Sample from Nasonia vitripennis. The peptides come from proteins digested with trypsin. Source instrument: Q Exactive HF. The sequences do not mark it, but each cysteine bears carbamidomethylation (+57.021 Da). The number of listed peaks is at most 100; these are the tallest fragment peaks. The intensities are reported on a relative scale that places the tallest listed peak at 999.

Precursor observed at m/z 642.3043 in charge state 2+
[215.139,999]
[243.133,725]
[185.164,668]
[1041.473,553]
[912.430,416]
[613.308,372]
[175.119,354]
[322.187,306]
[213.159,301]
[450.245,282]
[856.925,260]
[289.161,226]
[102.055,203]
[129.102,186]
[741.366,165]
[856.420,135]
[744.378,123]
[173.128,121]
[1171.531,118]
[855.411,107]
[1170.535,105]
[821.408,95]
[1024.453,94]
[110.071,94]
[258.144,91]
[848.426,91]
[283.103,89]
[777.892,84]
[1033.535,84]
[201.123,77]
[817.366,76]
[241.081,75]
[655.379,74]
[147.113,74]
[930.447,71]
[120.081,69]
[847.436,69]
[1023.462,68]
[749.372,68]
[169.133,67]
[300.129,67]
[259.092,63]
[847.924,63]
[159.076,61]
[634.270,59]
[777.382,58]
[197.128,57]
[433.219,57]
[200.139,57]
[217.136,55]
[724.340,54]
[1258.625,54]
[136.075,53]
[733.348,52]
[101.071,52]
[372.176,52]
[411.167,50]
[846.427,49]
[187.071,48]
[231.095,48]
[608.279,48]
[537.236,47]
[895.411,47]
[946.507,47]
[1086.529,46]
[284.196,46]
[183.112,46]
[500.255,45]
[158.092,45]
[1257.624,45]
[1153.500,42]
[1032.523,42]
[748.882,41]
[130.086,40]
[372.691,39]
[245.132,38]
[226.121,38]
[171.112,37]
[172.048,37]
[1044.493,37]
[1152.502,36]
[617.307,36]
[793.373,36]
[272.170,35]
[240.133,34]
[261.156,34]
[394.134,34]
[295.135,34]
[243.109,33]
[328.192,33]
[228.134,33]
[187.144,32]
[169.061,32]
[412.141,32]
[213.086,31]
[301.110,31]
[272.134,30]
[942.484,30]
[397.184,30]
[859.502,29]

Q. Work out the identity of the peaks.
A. 175.12 = y1 | 322.19 = y2 | 450.25 = y3 | 613.31 = y4 | 741.37 = y5 | 855.41 = y6 | 912.43 = y7 | 1041.47 = y8 | 243.13 = b2 | 372.18 = b3 | 158.09 = y1-NH3 | 433.22 = y3-NH3 | 724.34 = y5-NH3 | 895.41 = y7-NH3 | 1023.46 = y8-H2O | 1024.45 = y8-NH3 | 1152.50 = y9-H2O | 215.14 = a2 | 159.08 = internal EG-CO | 169.06 = internal EG-H2O | 187.07 = internal EG | 231.10 = internal EE-CO | 241.08 = internal EE-H2O | 243.11 = internal NQ | 259.09 = internal EE | 300.13 = internal GNQ | 101.07 = immonium Q | 102.06 = immonium E | 120.08 = immonium F | 136.08 = immonium Y | 1153.50 = y9-H2O iso1

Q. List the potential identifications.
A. LEEGNQYQFR
Posterior probability: 99%
Probably co-isolated: LVASGPAASHSVIVTEDNR (3+, m/z 641.67): 213.16 = b2 | 284.20 = b3 | 289.16 = y2 | 733.35 = y6 | 846.43 = y7 | 1032.52 = y9